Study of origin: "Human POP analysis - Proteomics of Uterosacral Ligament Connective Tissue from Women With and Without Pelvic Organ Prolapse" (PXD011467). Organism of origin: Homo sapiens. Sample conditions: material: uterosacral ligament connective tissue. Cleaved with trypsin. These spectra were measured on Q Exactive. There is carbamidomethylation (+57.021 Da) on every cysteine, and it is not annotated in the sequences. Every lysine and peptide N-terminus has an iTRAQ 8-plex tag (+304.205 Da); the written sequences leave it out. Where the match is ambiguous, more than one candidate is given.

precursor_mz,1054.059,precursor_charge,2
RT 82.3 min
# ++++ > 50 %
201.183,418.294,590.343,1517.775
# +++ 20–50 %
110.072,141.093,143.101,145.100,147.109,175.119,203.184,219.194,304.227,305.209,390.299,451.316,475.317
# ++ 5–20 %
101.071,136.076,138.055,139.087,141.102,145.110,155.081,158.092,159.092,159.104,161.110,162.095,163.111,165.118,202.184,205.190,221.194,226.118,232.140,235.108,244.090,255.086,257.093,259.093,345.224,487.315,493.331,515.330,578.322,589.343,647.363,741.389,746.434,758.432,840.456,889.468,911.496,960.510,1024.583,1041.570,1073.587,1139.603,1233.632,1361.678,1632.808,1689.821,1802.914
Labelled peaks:
y1: 175.119
y2: 232.140
y3: 345.224
y5: 515.330
y7: 758.432
y8: 889.468
y9: 960.510
y10: 1073.587
y11: 1233.632
y12: 1361.678
y14: 1517.775
y15: 1632.808
y16: 1689.821
b1: 418.294
b2: 475.317
b3: 590.343
b4: 647.363
b5: 746.434
y1-17: 158.092
a1: 390.299
imm. Q: 101.071
imm. W: 159.092
Best match: LGN(+0.98)GVQCLAMGWGLLGR
Estimated confidence: 99%
Runners-up: none close
Formula: C85[13C]7H151N26[15N]O25S2
Monoisotopic mass: 2106.1021 Da
Matched intensity: 38%
Cleavages seen: 14 of 16
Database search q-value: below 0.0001
Residues whose order the peaks leave open: G11-W12, G13-L14